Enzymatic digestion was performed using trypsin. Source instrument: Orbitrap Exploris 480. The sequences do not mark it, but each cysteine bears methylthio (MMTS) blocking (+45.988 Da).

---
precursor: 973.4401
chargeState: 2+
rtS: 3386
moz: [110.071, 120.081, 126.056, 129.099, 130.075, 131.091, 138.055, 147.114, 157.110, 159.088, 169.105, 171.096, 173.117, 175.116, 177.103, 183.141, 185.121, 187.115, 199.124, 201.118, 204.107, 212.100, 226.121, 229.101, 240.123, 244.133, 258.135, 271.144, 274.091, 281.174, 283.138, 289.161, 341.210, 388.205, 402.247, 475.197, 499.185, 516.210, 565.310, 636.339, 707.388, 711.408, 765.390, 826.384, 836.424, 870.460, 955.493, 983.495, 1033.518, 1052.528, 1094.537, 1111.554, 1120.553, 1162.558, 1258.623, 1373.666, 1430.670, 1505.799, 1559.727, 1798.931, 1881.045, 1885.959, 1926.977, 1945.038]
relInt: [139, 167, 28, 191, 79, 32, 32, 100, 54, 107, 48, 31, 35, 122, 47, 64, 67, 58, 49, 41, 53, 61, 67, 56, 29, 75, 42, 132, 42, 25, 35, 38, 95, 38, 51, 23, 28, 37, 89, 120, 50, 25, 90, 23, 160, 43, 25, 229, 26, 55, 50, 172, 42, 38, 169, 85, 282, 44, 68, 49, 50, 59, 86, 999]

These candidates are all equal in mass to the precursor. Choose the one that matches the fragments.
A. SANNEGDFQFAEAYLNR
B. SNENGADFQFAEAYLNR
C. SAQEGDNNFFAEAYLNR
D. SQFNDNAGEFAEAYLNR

SANNEGDFQFAEAYLNR, option A. Totals of matched b and y ions: 14 for A, 11 for B, 8 for C and 8 for D.

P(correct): 99%
Ions assigned: y12+ 1430.670 | y8+ 983.495 | y9+ 1111.554 | y10+ 1258.623 | immonium F 120.081 | y7+ 836.424 | y1+ 175.116 | y5+ 636.339 | y6+ 765.390 | y4+ 565.310 | y11+ 1373.666 | y13+ 1559.727 | y1-H2O+ 157.110 | y3+ 402.247 | y9-NH3+ 1094.537 | y2+ 289.161 | b5+ 516.210 | b5-NH3+ 499.185